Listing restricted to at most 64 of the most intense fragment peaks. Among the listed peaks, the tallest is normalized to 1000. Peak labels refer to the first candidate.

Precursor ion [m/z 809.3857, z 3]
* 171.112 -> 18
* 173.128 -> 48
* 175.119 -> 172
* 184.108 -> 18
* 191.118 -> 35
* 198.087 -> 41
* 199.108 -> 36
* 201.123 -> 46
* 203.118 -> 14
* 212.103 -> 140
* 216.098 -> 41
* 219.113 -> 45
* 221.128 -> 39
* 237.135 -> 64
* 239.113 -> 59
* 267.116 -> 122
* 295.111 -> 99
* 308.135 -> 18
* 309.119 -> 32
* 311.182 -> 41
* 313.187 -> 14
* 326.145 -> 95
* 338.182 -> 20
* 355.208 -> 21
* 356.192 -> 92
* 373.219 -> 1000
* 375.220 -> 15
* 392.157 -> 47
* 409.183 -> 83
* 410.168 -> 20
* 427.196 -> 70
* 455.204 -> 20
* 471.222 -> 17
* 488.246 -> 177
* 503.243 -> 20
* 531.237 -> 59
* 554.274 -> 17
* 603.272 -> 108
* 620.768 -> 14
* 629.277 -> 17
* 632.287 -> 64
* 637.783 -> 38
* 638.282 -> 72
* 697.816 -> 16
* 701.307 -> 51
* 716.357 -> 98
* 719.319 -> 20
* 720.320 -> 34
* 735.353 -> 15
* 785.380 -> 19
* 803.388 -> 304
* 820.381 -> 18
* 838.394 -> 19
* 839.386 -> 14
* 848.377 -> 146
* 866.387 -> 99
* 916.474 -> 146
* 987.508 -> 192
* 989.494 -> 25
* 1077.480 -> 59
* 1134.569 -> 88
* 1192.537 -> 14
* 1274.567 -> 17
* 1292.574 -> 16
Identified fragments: internal-PT-CO = 171.112 | internal-LS-CO = 173.128 | y1 = 175.119 | internal-PN-CO = 184.108 | internal-FA-CO = 191.118 | internal-NT-H2O = 198.087 | internal-PT = 199.108 | internal-LS = 201.123 | internal-PN = 212.103 | internal-NT = 216.098 | internal-FA = 219.113 | internal-VH = 237.135 | internal-HT = 239.113 | a2 = 267.116 | b2 = 295.111 | internal-HTS-H2O = 308.135 | internal-HTS = 326.145 | internal-VHT = 338.182 | y3-H2O = 355.208 | y3-NH3 = 356.192 | y3 = 373.219 | internal-PNNT = 427.196 | y4-NH3 = 471.222 | y4 = 488.246 | a4 = 503.243 | b4 = 531.237 | b5 = 632.287 | b11-H2O++ = 637.783 | b11-NH3++ = 638.282 | b6-H2O = 701.307 | b6 = 719.319 | b12++ = 720.320 | y7-H2O = 785.380 | y7 = 803.388 | a7 = 838.394 | b7-H2O = 848.377 | b7 = 866.387 | y8 = 916.474 | y9 = 987.508 | b9 = 1077.480 | y10 = 1134.569 | b11-H2O = 1274.567 | b11 = 1292.574
First choice: MYVHTSFPNNTFALDLSDPTR
Match probability: 99%
Molecular formula: C108H160N28O34S
Theoretical neutral mass: 2425.1372 Da
Precursor mass error: -0.8 ppm
Share of listed intensity explained: 85%
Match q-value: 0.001

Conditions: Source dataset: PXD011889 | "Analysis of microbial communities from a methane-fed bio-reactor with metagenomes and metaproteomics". Recorded for this sample: organism: bioreactor microbial community (Methylocystis, Pseudoxanthomonas, Meiothermus); treatment: methane with selenate as electron acceptor. Proteins were cut into peptides with trypsin. The measurements used Q Exactive Plus as the mass spectrometer and HCD for fragmentation.